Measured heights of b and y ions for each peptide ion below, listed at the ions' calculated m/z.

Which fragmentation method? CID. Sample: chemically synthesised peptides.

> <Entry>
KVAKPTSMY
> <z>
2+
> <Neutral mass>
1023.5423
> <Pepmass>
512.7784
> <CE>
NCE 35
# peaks
182.081,259 (y1)
214.155,7 (b4(2+))
228.171,105 (b2)
299.208,176 (b3)
313.122,107 (y2)
313.205,107 (b6(2+))
363.678,12 (y6(2+))
399.197,112 (y7(2+))
400.154,109 (y3)
422.241,727 (b8(2+))
427.303,307 (b4)
448.731,33 (y8(2+))
501.201,28 (y4)
524.355,10 (b5)
598.254,452 (y5)
625.403,82 (b6)
712.435,132 (b7)
726.349,107 (y6)
797.386,982 (y7)
843.476,315 (b8)
896.455,999 (y8)

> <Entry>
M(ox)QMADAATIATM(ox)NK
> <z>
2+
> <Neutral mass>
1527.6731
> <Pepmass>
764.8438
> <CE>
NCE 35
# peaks
261.156,102 (y2)
276.101,189 (b2)
407.142,354 (b3)
408.191,213 (y3)
433.226,34 (y8(2+))
478.179,216 (b4)
509.239,503 (y4)
526.258,18 (y10(2+))
580.276,999 (y5)
593.206,268 (b5)
627.297,54 (y12(2+))
664.243,265 (b6)
691.326,169 (y13(2+))
693.360,378 (y6)
735.280,312 (b7)
794.408,557 (y7)
836.328,140 (b8)
865.445,445 (y8)
936.482,396 (y9)
949.412,342 (b9)
1020.449,177 (b10)
1051.509,606 (y10)
1121.497,67 (b11)
1122.546,779 (y11)
1253.586,556 (y12)
1268.532,63 (b12)
1381.645,22 (y13)
1382.575,48 (b13)

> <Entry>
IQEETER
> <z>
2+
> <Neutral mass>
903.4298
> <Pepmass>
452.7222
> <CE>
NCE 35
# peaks
175.119,163 (y1)
242.150,282 (b2)
304.162,54 (y2)
332.151,74 (y5(2+))
371.193,96 (b3)
396.180,245 (y6(2+))
405.209,343 (y3)
500.235,90 (b4)
534.252,256 (y4)
601.283,87 (b5)
663.294,999 (y5)
730.325,138 (b6)
791.353,55 (y6)

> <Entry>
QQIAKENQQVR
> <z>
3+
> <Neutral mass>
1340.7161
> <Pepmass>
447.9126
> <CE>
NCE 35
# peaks
175.119,31 (y1)
201.627,15 (y3(2+))
257.124,76 (b2)
265.656,38 (y4(2+))
274.187,67 (y2)
285.174,8 (b5(2+))
322.677,46 (y5(2+))
349.695,4 (b6(2+))
370.208,39 (b3)
387.199,39 (y6(2+))
402.246,178 (y3)
406.717,72 (b7(2+))
441.246,62 (b4)
451.246,83 (y7(2+))
486.765,999 (y8(2+))
530.305,67 (y4)
534.775,120 (b9(2+))
543.307,907 (y9(2+))
569.341,20 (b5)
607.336,15 (y10(2+))
644.347,36 (y5)
773.390,30 (y6)
812.426,4 (b7)

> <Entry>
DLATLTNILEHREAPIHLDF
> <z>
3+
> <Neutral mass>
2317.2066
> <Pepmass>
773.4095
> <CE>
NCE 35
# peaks
229.118,57 (b2)
266.132,2 (y4(2+))
281.113,12 (y2)
300.155,42 (b3)
371.200,7 (y6(2+))
394.197,24 (y3)
401.203,50 (b4)
471.240,10 (y8(2+))
514.287,23 (b5)
531.256,70 (y4)
549.291,26 (y9(2+))
611.327,22 (b11(2+))
615.335,22 (b6)
617.820,102 (y10(2+))
682.341,222 (y11(2+))
689.378,49 (b12(2+))
729.378,66 (b7)
738.883,84 (y12(2+))
741.393,130 (y6)
789.418,112 (b14(2+))
795.425,33 (y13(2+))
812.430,46 (y7)
837.944,22 (b15(2+))
842.462,44 (b8)
852.447,227 (y14(2+))
894.486,679 (b16(2+))
902.971,888 (y15(2+))
941.473,44 (y8)
955.546,35 (b9)
959.513,621 (y16(2+))
963.016,814 (b17(2+))
1010.037,958 (y17(2+))
1019.558,129 (b18(2+))
1045.555,999 (y18(2+))
1077.071,50 (b19(2+))
1084.589,12 (b10)
1097.574,16 (y9)
1221.647,13 (b11)
1234.633,27 (y10)
1363.675,14 (y11)
1377.749,1 (b12)
1476.759,5 (y12)
1506.791,1 (b13)
1577.828,3 (b14)
1589.844,1 (y13)
1703.886,1 (y14)
1804.934,1 (y15)

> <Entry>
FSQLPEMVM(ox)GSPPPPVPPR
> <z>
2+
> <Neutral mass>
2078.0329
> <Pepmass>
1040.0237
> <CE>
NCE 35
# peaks
363.166,28 (b3)
369.224,266 (y3)
468.293,3 (y4)
472.272,1 (y9(2+))
476.250,48 (b4)
565.346,19 (y5)
573.303,8 (b5)
574.300,3 (y11(2+))
662.398,56 (y6)
689.354,8 (y13(2+))
702.346,15 (b6)
759.451,135 (y7)
802.402,328 (y15(2+))
833.386,28 (b7)
856.504,999 (y8)
858.944,150 (y16(2+))
922.974,45 (y17(2+))
932.455,79 (b8)
943.536,70 (y9)
966.490,18 (y18(2+))
1000.557,149 (y10)
1079.490,47 (b9)
1136.511,36 (b10)
1147.593,109 (y11)
1223.543,441 (b11)
1246.661,46 (y12)
1320.596,38 (b12)
1377.702,24 (y13)
1417.649,20 (b13)
1506.744,2 (y14)
1514.702,3 (b14)
1603.797,204 (y15)
1710.823,198 (b16)
1716.881,4 (y16)
1904.928,1 (b18)

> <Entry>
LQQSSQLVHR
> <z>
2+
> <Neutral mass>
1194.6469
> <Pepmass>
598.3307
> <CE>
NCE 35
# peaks
175.119,65 (y1)
242.150,252 (b2)
312.178,383 (y2)
370.208,86 (b3)
370.214,86 (y6(2+))
411.246,382 (y3)
413.730,10 (y7(2+))
457.241,45 (b4)
477.759,402 (y8(2+))
511.275,28 (b9(2+))
524.330,209 (y4)
541.789,174 (y9(2+))
544.273,25 (b5)
652.389,143 (y5)
672.331,51 (b6)
739.421,255 (y6)
785.415,100 (b7)
826.453,552 (y7)
884.484,117 (b8)
954.512,999 (y8)
1021.543,284 (b9)
1082.570,5 (y9)

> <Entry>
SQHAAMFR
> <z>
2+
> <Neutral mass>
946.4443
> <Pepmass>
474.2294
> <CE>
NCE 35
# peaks
175.119,23 (y1)
216.098,73 (b2)
248.119,2 (b5(2+))
298.155,4 (y5(2+))
322.187,31 (y2)
353.157,95 (b3)
366.684,999 (y6(2+))
387.174,4 (b7(2+))
424.194,105 (b4)
453.228,59 (y3)
495.231,38 (b5)
524.265,196 (y4)
595.302,306 (y5)
626.271,25 (b6)
732.361,321 (y6)
773.340,25 (b7)
860.420,1 (y7)

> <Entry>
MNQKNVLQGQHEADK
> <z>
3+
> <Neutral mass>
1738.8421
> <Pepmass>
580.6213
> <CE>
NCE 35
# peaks
167.092,1 (y3(2+))
246.091,147 (b2)
262.140,50 (y2)
300.143,48 (y5(2+))
308.647,12 (b5(2+))
333.177,122 (y3)
358.181,82 (b6(2+))
364.172,16 (y6(2+))
374.149,123 (b3)
392.683,314 (y7(2+))
414.723,108 (b7(2+))
456.712,144 (y8(2+))
462.219,193 (y4)
478.753,103 (b8(2+))
502.244,61 (b4)
507.263,50 (b9(2+))
513.254,349 (y9(2+))
562.788,178 (y10(2+))
571.293,296 (b10(2+))
599.278,337 (y5)
616.287,101 (b5)
619.810,540 (y11(2+))
639.822,158 (b11(2+))
683.857,667 (y12(2+))
704.344,229 (b12(2+))
715.356,553 (b6)
727.337,101 (y6)
739.862,377 (b13(2+))
747.887,335 (y13(2+))
784.358,999 (y7)
797.376,944 (b14(2+))
804.908,985 (y14(2+))
828.440,268 (b7)
912.417,483 (y8)
956.498,87 (b8)
1013.520,31 (b9)
1025.501,107 (y9)
1124.569,35 (y10)
1141.578,35 (b10)
1238.612,35 (y11)
1366.707,3 (y12)

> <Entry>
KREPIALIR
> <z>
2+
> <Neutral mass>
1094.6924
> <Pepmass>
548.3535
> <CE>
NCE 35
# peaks
175.119,280 (y1)
256.153,21 (b4(2+))
285.203,115 (b2)
288.203,124 (y2)
293.208,21 (y5(2+))
348.214,31 (b6(2+))
401.287,96 (y3)
404.756,270 (b7(2+))
406.255,31 (y7(2+))
414.246,999 (b3)
461.298,150 (b8(2+))
472.324,139 (y4)
484.306,364 (y8(2+))
511.299,204 (b4)
585.408,91 (y5)
624.383,96 (b5)
682.461,515 (y6)
695.420,150 (b6)
808.504,180 (b7)
811.504,401 (y7)
921.588,356 (b8)
967.605,78 (y8)

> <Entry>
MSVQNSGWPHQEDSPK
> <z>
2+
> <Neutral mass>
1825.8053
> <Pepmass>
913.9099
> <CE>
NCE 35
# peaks
318.148,6 (b3)
331.198,73 (y3)
446.207,41 (b4)
446.225,41 (y4)
469.222,1 (y8(2+))
560.250,17 (b5)
562.262,4 (y9(2+))
575.267,63 (y5)
590.773,4 (y10(2+))
634.289,3 (y11(2+))
647.282,17 (b6)
691.301,25 (b12(2+))
691.310,25 (y12(2+))
703.326,113 (y6)
704.303,24 (b7)
748.815,5 (b13(2+))
755.339,49 (y13(2+))
792.331,3 (b14(2+))
804.874,111 (y14(2+))
840.385,63 (y7)
848.390,35 (y15(2+))
890.383,108 (b8)
937.437,999 (y8)
987.435,11 (b9)
1123.517,91 (y9)
1124.494,95 (b10)
1180.538,179 (y10)
1252.553,86 (b11)
1267.570,150 (y11)
1381.595,162 (b12)
1381.613,162 (y12)
1496.622,166 (b13)
1509.672,20 (y13)
1583.654,58 (b14)
1608.740,2 (y14)
1680.707,3 (b15)

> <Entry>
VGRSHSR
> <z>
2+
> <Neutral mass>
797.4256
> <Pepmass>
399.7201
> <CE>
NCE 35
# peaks
157.097,151 (b2)
175.119,630 (y1)
200.619,35 (b4(2+))
262.151,191 (y2)
269.148,82 (b5(2+))
312.664,238 (b6(2+))
313.198,463 (b3)
321.675,999 (y5(2+))
350.186,151 (y6(2+))
399.210,8 (y3)
400.230,17 (b4)
486.242,511 (y4)
537.289,294 (b5)
624.321,371 (b6)
642.343,221 (y5)
699.365,12 (y6)